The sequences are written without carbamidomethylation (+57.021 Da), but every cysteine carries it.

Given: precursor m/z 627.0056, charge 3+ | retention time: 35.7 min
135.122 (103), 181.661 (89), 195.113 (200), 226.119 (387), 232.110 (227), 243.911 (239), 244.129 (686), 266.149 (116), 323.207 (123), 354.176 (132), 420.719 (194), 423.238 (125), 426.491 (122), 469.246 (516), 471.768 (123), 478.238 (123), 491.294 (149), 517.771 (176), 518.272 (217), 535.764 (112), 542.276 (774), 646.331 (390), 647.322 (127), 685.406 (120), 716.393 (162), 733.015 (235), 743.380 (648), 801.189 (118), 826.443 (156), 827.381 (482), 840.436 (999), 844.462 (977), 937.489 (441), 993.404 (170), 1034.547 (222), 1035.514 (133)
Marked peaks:
244.13,y2 +PQ
478.24,y4 +PH
646.33,y6 +PA
743.38,y7 +P
840.44,y8 +P
420.72,y8++
937.49,y9 +P
469.25,y9++
1034.55,y10 +P
517.77,y10++
323.21,b3 +KPP
491.29,b5 +PA
844.46,b8 +PQQ
226.12,y2-H2O
826.44,b8-H2O
195.11,PP internal
266.15,PPA internal
354.18,PQQ internal
518.27,y10++ isotope
Putative IDs:
1. KPPPAPQQPPPPPAPHPQ as its M+1 isotope: 90%
Modifications: none | Calculated monoisotopic mass: 1876.9948 Da | Backbone bonds with an ion: 9 of 17 | Protein match: Cytoskeleton-associated protein 4 (CKAP4, Q07065) | Residues: 35-52 | Species: Homo sapiens | Neutral mass: 1877.995 Da (M+1 peak) | Residues the ladder does not order: K1-P3, P4-A5, P6-Q8, P13-A14, P15-H16, P17-Q18

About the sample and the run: The sample was prepared from Homo sapiens. Experimental condition: strain: HCA2-hTert; material: primary fibroblasts; genotype: ATG7 knockout; treatment: heavy SILAC labeling (13C6 Arg, 13C6 Lys); time: 2 days of labeling; medium: SILAC MEM with 15% dialyzed FBS; setting: confluent quiescent culture. Dissociation method: HCD.